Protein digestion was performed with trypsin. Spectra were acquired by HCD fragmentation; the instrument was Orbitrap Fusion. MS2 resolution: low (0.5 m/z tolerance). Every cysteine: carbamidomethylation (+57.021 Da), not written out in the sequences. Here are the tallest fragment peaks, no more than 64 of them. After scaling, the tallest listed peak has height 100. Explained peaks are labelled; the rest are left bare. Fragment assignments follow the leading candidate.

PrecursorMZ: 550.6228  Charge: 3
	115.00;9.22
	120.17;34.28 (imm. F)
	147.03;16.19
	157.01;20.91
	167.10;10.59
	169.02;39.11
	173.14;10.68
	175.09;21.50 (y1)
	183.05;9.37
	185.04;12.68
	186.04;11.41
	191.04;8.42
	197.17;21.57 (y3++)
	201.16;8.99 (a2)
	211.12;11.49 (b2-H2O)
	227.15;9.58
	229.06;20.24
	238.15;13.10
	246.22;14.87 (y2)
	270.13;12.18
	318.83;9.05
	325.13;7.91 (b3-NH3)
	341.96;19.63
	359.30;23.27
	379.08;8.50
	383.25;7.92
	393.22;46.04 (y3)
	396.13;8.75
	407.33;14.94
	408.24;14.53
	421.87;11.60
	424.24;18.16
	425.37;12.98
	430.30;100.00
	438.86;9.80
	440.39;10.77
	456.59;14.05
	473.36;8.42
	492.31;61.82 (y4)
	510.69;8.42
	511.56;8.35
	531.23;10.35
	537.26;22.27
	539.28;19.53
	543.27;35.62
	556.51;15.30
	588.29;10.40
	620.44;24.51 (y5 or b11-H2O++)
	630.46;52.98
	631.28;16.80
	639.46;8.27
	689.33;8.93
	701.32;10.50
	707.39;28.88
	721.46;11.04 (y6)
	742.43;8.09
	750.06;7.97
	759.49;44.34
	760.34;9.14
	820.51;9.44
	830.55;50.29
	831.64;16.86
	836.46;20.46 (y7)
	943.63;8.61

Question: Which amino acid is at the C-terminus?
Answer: Arginine [R].

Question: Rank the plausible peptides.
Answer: LDLPVFEDTQVFAR
Assignment confidence: near certain, 99%